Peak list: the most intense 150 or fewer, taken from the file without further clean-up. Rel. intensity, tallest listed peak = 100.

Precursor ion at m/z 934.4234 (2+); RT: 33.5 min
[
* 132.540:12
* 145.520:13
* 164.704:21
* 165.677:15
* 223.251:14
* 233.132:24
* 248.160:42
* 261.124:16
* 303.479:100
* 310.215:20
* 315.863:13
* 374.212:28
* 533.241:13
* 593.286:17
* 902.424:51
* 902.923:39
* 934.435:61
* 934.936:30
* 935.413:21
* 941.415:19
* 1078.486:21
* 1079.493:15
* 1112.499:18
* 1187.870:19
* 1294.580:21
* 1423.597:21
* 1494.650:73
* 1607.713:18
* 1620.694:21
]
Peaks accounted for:
y2 +TK: 248.16
y5 +TED: 593.29
y8 +NAY: 941.42
y9 +H: 1078.49
y11 +TD: 1294.58
y12 +E: 1423.60
y13 +A: 1494.65
y14 +I: 1607.71
b2 +M[Oxidation]L: 261.12
b3 +I: 374.21
b10: 1112.50
b14: 1620.69
b3-CH4SO: 310.22
a2: 233.13
prec-CH4SO²⁺: 902.42
prec-CH4SO²⁺+i: 902.92
y9+i: 1079.49
Peptide call: M[Oxidation]LIAETDHNAYTEDTK (very strong, 99%)
Elemental formula: C78H122N20O31S; Calculated monoisotopic mass: 1866.8306 Da; Precursor error: +0.9 ppm; Share of listed intensity explained: 58%; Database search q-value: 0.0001; Protein match: Splicing factor 3B subunit 3 (Sf3b3, Q9W0M7); Location: 806-821; Protein's organism: Drosophila melanogaster; Precursor neutral mass: 1866.832 Da

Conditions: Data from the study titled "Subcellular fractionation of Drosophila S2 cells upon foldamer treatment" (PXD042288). Organism(s): Drosophila melanogaster. Experimental condition: material: cultured cells; medium: Schneider's Drosophila medium; time: 48 h. The digest was prepared with trypsin. Instrument: Q Exactive HF (fragmentation by HCD).